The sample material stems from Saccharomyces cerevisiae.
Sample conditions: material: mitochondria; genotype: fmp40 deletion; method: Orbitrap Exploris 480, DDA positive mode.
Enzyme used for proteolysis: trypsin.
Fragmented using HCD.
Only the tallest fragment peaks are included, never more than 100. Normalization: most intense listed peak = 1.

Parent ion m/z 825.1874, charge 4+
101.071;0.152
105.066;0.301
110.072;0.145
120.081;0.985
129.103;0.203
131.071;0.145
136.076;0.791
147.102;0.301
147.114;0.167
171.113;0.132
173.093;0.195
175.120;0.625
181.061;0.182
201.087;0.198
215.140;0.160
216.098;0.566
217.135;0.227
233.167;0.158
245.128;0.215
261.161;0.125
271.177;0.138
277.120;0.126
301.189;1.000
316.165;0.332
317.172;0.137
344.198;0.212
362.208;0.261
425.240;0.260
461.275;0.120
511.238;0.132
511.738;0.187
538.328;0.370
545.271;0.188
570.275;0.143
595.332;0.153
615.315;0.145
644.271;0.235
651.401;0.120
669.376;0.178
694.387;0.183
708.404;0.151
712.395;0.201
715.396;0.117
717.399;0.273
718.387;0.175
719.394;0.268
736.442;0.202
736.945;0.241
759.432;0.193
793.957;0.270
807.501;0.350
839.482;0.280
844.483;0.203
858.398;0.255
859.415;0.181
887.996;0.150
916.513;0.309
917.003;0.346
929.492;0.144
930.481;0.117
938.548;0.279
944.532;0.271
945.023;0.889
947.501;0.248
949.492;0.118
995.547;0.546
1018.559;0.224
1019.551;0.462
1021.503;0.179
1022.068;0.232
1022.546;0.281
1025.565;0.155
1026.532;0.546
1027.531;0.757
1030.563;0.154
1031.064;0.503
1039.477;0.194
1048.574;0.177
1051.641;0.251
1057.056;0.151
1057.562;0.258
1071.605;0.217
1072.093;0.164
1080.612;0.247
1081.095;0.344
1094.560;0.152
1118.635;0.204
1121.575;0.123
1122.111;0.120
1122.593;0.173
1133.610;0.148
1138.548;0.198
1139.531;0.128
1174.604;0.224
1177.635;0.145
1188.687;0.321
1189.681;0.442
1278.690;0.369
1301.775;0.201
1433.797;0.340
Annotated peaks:
147.114,y(1)+
461.275,y(5)+
669.376,y(7)+
839.482,y(9)+
938.548,y(10)+
1051.641,y(11)+
1188.687,y(12)+
1301.775,y(13)+
651.401,y(13)++
736.442,y(15)++
793.957,y(16)++
844.483,y(17)++
887.996,y(18)++
916.513,y(19)++
945.023,y(20)++
995.547,y(21)++
1031.064,y(22)++
1080.612,y(23)++
201.087,b(2)+
1039.477,b(9)+
1138.548,b(10)+
129.103,y(1)-H2O+
1022.068,y(22)-H2O++
1022.546,y(22)-NH3++
1071.605,y(23)-H2O++
1072.093,y(23)-NH3++
644.271,b(6)-H2O+
858.398,b(8)-H2O+
173.093,a(2)+
216.098,internal-TGG
362.208,internal-YVV
110.072,Imm-H
120.081,Imm-F
136.076,Imm-Y
736.945,y(15)++ 13C
1189.681,y(12)+ 13C
Ranking:
* EAFENAITYVVATGGSTN(+0.98)AVLHLVAVAHSAGVK, fairly high
Mods: deamidation on N18; Formula: C147H233N39O47; Precursor mass error: +5.0 ppm; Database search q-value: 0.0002; Organism: Saccharomyces cerevisiae; Observed mass: 3296.720 Da; Order not shown by the fragments: E1-A2, F3-Y9, A19-V20, A25-V26, A27-H28, S29-V32